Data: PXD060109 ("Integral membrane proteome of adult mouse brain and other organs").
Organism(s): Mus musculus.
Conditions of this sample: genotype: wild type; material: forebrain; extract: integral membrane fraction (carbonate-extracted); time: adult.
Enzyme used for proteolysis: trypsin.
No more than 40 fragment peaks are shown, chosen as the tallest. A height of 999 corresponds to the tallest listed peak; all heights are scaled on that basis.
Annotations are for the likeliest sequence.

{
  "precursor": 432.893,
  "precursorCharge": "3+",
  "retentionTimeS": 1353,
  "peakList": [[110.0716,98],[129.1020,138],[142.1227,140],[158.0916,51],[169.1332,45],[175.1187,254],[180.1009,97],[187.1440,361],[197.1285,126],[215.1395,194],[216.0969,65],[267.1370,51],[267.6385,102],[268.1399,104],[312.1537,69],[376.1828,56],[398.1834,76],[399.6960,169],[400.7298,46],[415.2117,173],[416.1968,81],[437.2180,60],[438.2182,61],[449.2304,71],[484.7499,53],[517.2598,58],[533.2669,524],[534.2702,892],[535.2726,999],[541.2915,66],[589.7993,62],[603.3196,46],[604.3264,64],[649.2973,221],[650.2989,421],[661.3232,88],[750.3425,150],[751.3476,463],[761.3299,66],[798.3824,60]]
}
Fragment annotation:
175.1187	y1 +R
661.3232	y5
798.3824	y6 +H
399.6960	y6++
449.2304	y7++ +V
484.7499	y8++ +A
541.2915	y9++ +L
216.0969	b2 +TN
158.0916	y1-NH3
589.7993	y10-NH3++
312.1537	b3-NH3
110.0716	imm H
Assignment: TNLAVHEDKNR [99%]
Share of listed intensity explained: 16%